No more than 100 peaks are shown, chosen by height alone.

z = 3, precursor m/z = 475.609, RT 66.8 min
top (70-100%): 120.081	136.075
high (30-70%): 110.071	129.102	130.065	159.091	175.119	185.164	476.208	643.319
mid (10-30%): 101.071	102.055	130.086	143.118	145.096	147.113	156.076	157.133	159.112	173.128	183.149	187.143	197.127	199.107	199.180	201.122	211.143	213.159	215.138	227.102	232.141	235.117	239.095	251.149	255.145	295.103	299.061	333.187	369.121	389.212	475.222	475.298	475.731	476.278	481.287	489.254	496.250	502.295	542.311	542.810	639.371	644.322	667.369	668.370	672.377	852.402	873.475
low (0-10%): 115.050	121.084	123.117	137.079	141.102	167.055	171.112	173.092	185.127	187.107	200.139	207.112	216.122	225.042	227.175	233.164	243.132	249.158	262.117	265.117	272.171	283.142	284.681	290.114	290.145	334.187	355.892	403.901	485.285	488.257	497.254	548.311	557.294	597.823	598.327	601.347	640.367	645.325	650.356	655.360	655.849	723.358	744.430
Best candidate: LVEPLEK(gg)IVDR
Conf.: fairly confident
Monoisotopic mass: 1423.8035 Da
Bond coverage: 8 of 10
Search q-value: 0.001
Observed mass: 1423.805 Da
Order taken from the database: L1-V2, P4-L5
Ion assignments: 102.055 [immonium E], 175.119 [y1], 185.164 [a2], 213.159 [b2], 290.145 [y2], 389.212 [y3], 502.295 [y4], 542.311 [y8 2+], 542.810 [y8 2+ isotope], 597.823 [y9-H2O 2+], 598.327 [y9-H2O 2+ isotope], 744.430 [y5], 873.475 [y6]

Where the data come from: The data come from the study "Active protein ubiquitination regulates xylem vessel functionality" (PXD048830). The sample analysed here came from Arabidopsis thaliana. Arabidopsis seedlings carrying inducible VND7-VP16-GR, vector control, and seiv6 or seiv9 suppressor mutants were treated with dexamethasone or DMSO for 6 h. Ubiquitinated peptides were enriched and profiled to see how VND7 induction changes ubiquitination and how seiv mutations disturb it. Sample conditions: material: seedling; treatment: dexamethasone (DEX); dose: 10 uM; time: 6 h; medium: Murashige and Skoog medium; extract: ubiquitin remnant (K-ε-GG) peptide immunoprecipitation. Proteolysis was carried out with trypsin. MS/MS on Q Exactive Plus, fragmentation by HCD.